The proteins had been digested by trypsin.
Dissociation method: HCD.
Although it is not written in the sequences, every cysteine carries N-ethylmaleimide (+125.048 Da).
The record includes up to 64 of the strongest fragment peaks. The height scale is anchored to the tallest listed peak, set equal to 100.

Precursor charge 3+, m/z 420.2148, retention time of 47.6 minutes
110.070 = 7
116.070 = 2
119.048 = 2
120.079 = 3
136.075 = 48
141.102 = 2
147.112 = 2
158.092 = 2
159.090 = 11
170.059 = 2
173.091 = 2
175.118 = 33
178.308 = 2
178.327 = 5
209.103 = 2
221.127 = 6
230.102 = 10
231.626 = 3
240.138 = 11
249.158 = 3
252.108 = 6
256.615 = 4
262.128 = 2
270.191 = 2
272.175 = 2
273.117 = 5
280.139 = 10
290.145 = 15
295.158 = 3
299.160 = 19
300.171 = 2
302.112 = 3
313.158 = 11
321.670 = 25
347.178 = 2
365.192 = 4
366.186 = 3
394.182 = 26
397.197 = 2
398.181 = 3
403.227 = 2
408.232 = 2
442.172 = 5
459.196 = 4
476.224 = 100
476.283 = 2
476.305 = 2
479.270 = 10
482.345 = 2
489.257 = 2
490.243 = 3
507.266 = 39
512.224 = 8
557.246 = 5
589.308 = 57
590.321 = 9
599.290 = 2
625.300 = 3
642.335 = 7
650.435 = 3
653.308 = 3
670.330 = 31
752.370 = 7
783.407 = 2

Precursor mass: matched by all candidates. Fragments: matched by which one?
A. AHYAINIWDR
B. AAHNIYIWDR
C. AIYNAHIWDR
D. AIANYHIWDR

B
Totals of matched b and y ions: 8 for A, 11 for B, 7 for C and 7 for D.

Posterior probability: 0.99
Assignments: 175.118 -> y1, 290.145 -> y2, 476.224 -> y3, 589.308 -> y4, 295.158 -> y4++, 752.370 -> y5, 280.139 -> b3, 394.182 -> b4, 507.266 -> b5, 670.330 -> b6, 783.407 -> b7, 158.092 -> y1-NH3, 273.117 -> y2-NH3, 459.196 -> y3-NH3, 230.102 -> y3-NH3++, 262.128 -> b3-H2O, 489.257 -> b5-H2O, 490.243 -> b5-NH3, 653.308 -> b6-NH3, 366.186 -> a4, 479.270 -> a5, 642.335 -> a6, 209.103 -> int(AH), 252.108 -> int(HN), 272.175 -> int(IW-CO), 300.171 -> int(IW), 302.112 -> int(WD), 365.192 -> int(HNI), 110.070 -> immonium H, 136.075 -> immonium Y, 159.090 -> immonium W